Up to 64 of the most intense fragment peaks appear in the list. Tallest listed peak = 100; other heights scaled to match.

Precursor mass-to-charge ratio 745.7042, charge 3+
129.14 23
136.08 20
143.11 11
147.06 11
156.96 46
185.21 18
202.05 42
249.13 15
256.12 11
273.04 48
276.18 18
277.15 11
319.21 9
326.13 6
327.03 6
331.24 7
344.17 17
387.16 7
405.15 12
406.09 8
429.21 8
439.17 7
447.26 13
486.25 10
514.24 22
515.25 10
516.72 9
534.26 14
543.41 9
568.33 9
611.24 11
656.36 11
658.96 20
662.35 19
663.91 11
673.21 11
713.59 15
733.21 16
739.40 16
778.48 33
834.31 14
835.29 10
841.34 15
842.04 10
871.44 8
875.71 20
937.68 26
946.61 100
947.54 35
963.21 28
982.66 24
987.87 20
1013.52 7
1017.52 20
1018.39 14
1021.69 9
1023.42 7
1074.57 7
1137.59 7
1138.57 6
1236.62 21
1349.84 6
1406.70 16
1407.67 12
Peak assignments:
y3 +GSR	319.21
y4 +Q	447.26
y5 +S	534.26
y6 +Q	662.35
y7 +A	733.21
y8 +T	834.31
y9 +E	963.21
y12 +GSE	1236.62
y13 +I	1349.84
y14 +G	1406.70
y16 2+ +FK	841.34
y18 2+ +PI	946.61
y20 2+ +AA	1017.52
b2 +NS	202.05
b3 +A	273.04
b4 +A	344.17
b20 2+	987.87
y1-H2O	156.96
y4-H2O	429.21
y10-H2O	1074.57
y18-H2O 2+	937.68
b3-NH3	256.12
b4-H2O	326.13
b16-H2O 2+	778.48
y14 M+1	1407.67
Sequence: NSAAPIFKGIGSEETAQSQGSR, probability 0.99
Mods: none; Molecular formula: C93H151N29O35; Theoretical neutral mass: 2234.0927 Da; Precursor error: -0.9 ppm; Intensity explained: 53%; Taxon: Mus musculus; Neutral mass: 2234.091 Da; Order not shown by the fragments: N1-S2, P5-I6, F7-K8, G11-E13, S21-R22

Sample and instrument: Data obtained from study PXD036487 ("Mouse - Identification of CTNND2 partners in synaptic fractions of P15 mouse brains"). The biological source of the sample is Mus musculus. The sample: strain: Swiss; material: brain synaptic membrane fraction; time: postnatal day 15. The enzyme used for digestion was trypsin. Acquisition details: instrument Orbitrap Fusion, fragmentation HCD. Fragment m/z values are accurate only to about 0.5.